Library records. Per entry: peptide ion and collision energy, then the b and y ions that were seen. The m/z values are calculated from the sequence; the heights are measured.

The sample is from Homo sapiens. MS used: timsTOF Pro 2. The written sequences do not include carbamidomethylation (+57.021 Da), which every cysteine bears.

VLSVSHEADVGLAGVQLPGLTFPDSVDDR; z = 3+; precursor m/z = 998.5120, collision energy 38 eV
290.146 (Intensität 43) "y2" / 547.777 (Intensität 34) "b11++" / 591.273 (Intensität 45) "y5" / 604.320 (Intensität 65) "b12++" / 611.291 (Intensität 10) "y11++" / 639.838 (Intensität 59) "b13++" / 659.817 (Intensität 99) "y12++" / 668.349 (Intensität 62) "b14++"
706.300 (Intensität 9) "y6" / 716.359 (Intensität 58) "y13++" / 717.883 (Intensität 61) "b15++" / 752.394 (Intensität 35) "b7" / 780.389 (Intensität 100) "y14++" / 781.912 (Intensität 42) "b16++" / 803.353 (Intensität 27) "y7" / 823.431 (Intensität 63) "b8"
829.923 (Intensität 56) "y15++" / 838.454 (Intensität 78) "b17++" / 858.434 (Intensität 55) "y16++" / 886.981 (Intensität 69) "b18++" / 893.952 (Intensität 43) "y17++" / 938.458 (Intensität 47) "b9" / 950.421 (Intensität 67) "y8" / 1037.526 (Intensität 43) "b10"
1051.469 (Intensität 67) "y9" / 1094.548 (Intensität 47) "b11" / 1164.553 (Intensität 45) "y10" / 1202.131 (Intensität 37) "b24++" / 1207.632 (Intensität 32) "b12" / 1278.669 (Intensität 11) "b13" / 1318.627 (Intensität 24) "y12"

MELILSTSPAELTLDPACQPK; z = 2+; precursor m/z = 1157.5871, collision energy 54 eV
261.090 (Intensität 70) "b2" / 374.174 (Intensität 80) "b3" / 487.258 (Intensität 55) "b4" / 600.343 (Intensität 95) "b5" / 603.292 (Intensität 94) "y5" / 687.375 (Intensität 100) "b6" / 700.345 (Intensität 94) "y6" / 788.422 (Intensität 45) "b7"
815.372 (Intensität 95) "y7" / 1029.503 (Intensität 70) "y9" / 1285.671 (Intensität 78) "b12" / 1439.720 (Intensität 35) "y13"

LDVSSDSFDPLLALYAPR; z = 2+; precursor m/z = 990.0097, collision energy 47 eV
272.172 (Intensität 38) "y2" / 328.187 (Intensität 82) "b3" / 343.209 (Intensität 100) "y3" / 415.219 (Intensität 70) "b4" / 502.251 (Intensität 79) "b5" / 506.272 (Intensität 61) "y4" / 617.278 (Intensität 55) "b6" / 619.356 (Intensität 89) "y5"
690.393 (Intensität 62) "y6" / 704.310 (Intensität 75) "b7" / 803.477 (Intensität 47) "y7" / 851.378 (Intensität 55) "b8" / 916.561 (Intensität 38) "y8" / 966.405 (Intensität 65) "b9" / 1013.614 (Intensität 66) "y9" / 1128.641 (Intensität 73) "y10"
1176.542 (Intensität 47) "b11" / 1289.626 (Intensität 65) "b12" / 1362.742 (Intensität 45) "y12" / 1477.769 (Intensität 53) "y13"

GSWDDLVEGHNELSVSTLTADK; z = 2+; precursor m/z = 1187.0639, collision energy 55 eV
547.309 (Intensität 45) "y5" / 735.388 (Intensität 49) "y7" / 773.346 (Intensität 100) "b7" / 834.457 (Intensität 80) "y8" / 902.389 (Intensität 35) "b8" / 959.411 (Intensität 46) "b9" / 1210.512 (Intensität 61) "b11" / 1452.639 (Intensität 30) "b13"
1638.739 (Intensität 65) "b15"

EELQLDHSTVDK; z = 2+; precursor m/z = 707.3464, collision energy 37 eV
372.177 (Intensität 83) "b3" / 549.288 (Intensität 49) "y5" / 686.347 (Intensität 85) "y6" / 801.374 (Intensität 62) "y7" / 914.458 (Intensität 60) "y8" / 952.437 (Intensität 83) "b8" / 1042.516 (Intensität 100) "y9" / 1155.600 (Intensität 22) "y10"

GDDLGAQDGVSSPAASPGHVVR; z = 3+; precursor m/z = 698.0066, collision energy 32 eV
288.083 (Intensität 39) "b3" / 332.698 (Intensität 54) "y6++" / 373.256 (Intensität 43) "y3" / 401.167 (Intensität 63) "b4" / 411.733 (Intensität 74) "y8++" / 458.188 (Intensität 67) "b5" / 495.778 (Intensität 51) "y10++" / 510.315 (Intensität 60) "y4"
529.225 (Intensität 39) "b6" / 539.294 (Intensität 83) "y11++" / 582.810 (Intensität 88) "y12++" / 660.855 (Intensität 69) "y14++" / 664.389 (Intensität 82) "y6" / 718.368 (Intensität 100) "y15++" / 751.421 (Intensität 42) "y7" / 772.311 (Intensität 54) "b8"
782.397 (Intensität 50) "y16++" / 817.916 (Intensität 66) "y17++" / 822.458 (Intensität 35) "y8" / 829.332 (Intensität 16) "b9" / 846.427 (Intensität 6) "y18++" / 893.495 (Intensität 43) "y9" / 902.969 (Intensität 63) "y19++" / 928.401 (Intensität 47) "b10"
990.548 (Intensität 47) "y10" / 1015.433 (Intensität 40) "b11" / 1164.612 (Intensität 39) "y12" / 1341.592 (Intensität 52) "b15"

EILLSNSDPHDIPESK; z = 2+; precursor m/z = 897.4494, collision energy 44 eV
356.218 (Intensität 58) "b3" / 460.240 (Intensität 64) "y4" / 469.302 (Intensität 6) "b4" / 573.324 (Intensität 32) "y5" / 670.377 (Intensität 57) "b6" / 922.463 (Intensität 100) "y8" / 1221.575 (Intensität 28) "b11" / 1325.597 (Intensität 26) "y12"

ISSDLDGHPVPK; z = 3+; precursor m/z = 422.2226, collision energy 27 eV
244.166 (Intensität 49) "y2" / 343.234 (Intensität 29) "y3" / 375.201 (Intensität 43) "y7++" / 403.182 (Intensität 29) "b4" / 431.743 (Intensität 37) "y8++" / 440.287 (Intensität 64) "y4" / 489.256 (Intensität 59) "y9++" / 532.772 (Intensität 41) "y10++"
576.288 (Intensität 36) "y11++" / 577.346 (Intensität 25) "y5" / 634.367 (Intensität 35) "y6" / 688.315 (Intensität 23) "b7" / 749.394 (Intensität 100) "y7" / 825.374 (Intensität 32) "b8" / 862.478 (Intensität 31) "y8" / 977.505 (Intensität 21) "y9"
1064.537 (Intensität 22) "y10"

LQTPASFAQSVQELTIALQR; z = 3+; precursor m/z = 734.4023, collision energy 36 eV
416.262 (Intensität 70) "y3" / 487.299 (Intensität 66) "y4" / 701.430 (Intensität 57) "y6" / 745.388 (Intensität 76) "b7" / 814.515 (Intensität 40) "y7" / 943.557 (Intensität 47) "y8" / 1071.616 (Intensität 39) "y9" / 1130.584 (Intensität 100) "b11"

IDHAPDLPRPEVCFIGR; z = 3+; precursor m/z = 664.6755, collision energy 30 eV
366.177 (Intensität 43) "b3" / 437.214 (Intensität 38) "b4" / 649.294 (Intensität 27) "b6" / 670.852 (Intensität 37) "b12++" / 672.366 (Intensität 60) "y11++" / 778.406 (Intensität 100) "y13++" / 813.925 (Intensität 36) "y14++" / 880.435 (Intensität 35) "y7"
939.968 (Intensität 27) "y16++" / 977.487 (Intensität 32) "y8"

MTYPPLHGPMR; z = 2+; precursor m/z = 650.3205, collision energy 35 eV
396.159 (Intensität 64) "b3" / 460.234 (Intensität 53) "y4" / 597.293 (Intensität 24) "y5" / 710.377 (Intensität 22) "y6" / 807.429 (Intensität 45) "y7" / 904.482 (Intensität 100) "y8" / 1067.546 (Intensität 21) "y9" / 1168.593 (Intensität 31) "y10"

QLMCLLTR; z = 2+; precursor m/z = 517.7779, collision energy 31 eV
276.167 (Intensität 49) "y2" / 389.251 (Intensität 61) "y3" / 502.335 (Intensität 100) "y4" / 662.365 (Intensität 100) "y5" / 793.406 (Intensität 34) "y6" / 860.437 (Intensität 9) "b7" / 906.490 (Intensität 56) "y7"